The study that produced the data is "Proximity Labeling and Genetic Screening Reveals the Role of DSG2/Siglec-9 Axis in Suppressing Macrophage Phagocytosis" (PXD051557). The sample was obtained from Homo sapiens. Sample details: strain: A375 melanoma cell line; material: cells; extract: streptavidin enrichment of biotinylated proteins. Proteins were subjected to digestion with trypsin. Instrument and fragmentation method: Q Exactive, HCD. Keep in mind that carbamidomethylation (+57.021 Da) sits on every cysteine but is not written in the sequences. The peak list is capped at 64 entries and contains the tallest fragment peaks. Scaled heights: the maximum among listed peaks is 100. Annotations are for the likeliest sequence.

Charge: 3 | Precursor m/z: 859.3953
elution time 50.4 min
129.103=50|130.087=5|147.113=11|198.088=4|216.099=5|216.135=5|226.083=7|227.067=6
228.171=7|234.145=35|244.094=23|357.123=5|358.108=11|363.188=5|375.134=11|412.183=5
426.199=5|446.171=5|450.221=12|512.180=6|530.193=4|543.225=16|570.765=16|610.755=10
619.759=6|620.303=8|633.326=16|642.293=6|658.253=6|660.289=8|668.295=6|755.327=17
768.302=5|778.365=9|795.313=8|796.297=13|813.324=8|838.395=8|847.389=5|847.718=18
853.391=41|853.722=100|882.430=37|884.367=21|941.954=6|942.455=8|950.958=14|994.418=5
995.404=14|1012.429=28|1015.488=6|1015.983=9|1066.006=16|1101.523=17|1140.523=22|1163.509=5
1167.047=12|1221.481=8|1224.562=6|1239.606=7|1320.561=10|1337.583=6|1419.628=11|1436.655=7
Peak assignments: {"y(1) +K": 147.113, "y(2) +S": 234.145, "y(3) +E": 363.188, "y(4) +S": 450.221, "y(6) +SM": 668.295, "y(7) +S": 755.327, "y(8) +E": 884.367, "y(9) +Q": 1012.429, "y(10) +K": 1140.523, "y(10)++": 570.765, "y(11)++ +V": 620.303, "y(16)++": 882.430, "y(17)++ +H": 950.958, "y(18)++ +E": 1015.488, "y(19)++ +T": 1066.006, "y(20)++ +A": 1101.523, "y(21)++ +M": 1167.047, "y(21)+++": 778.365, "y(22)++ +D": 1224.562, "b(2) +QD": 244.094, "b(3) +M": 375.134, "b(4) +A": 446.171, "b(7) +TEH": 813.324, "b(11)++": 619.759, "b(12) +V": 1337.583, "b(13) +V": 1436.655, "y(1)-H2O": 129.103, "y(1)-NH3": 130.087, "y(2)-H2O": 216.135, "y(9)-H2O": 994.418, "y(9)-NH3": 995.404, "y(17)-H2O++": 941.954, "y(17)-NH3++": 942.455, "b(2)-H2O": 226.083, "b(2)-NH3": 227.067, "b(3)-H2O": 357.123, "b(3)-NH3": 358.108, "b(5)-NH3": 530.193, "b(6)-H2O": 658.253, "b(7)-H2O": 795.313, "b(7)-NH3": 796.297, "b(11)-NH3": 1221.481, "b(11)-H2O++": 610.755, "b(12)-NH3": 1320.561, "b(12)-H2O++": 660.289, "b(13)-NH3": 1419.628, "b(15)-NH3++": 838.395, "b(21)-NH3++": 1163.509, "a(2)": 216.099, "precursor-H2O+++": 853.391, "precursor-NH3+++": 853.722, "int VK": 228.171, "int PQAE": 426.199, "y(18)++ isotope": 1015.983}
Likeliest peptide: QDMATEHPQAEVVKQESSMSESK
Posterior probability: 0.99
Modifications: none
Calculated monoisotopic mass: 2575.1530 Da
Intensity explained: 89%
Cleavages seen: 18 of 22
Source protein: NK-tumor recognition protein (NKTR, P30414)
Observed mass: 2575.164 Da
Residues the ladder does not order: P8-E11, S18-M19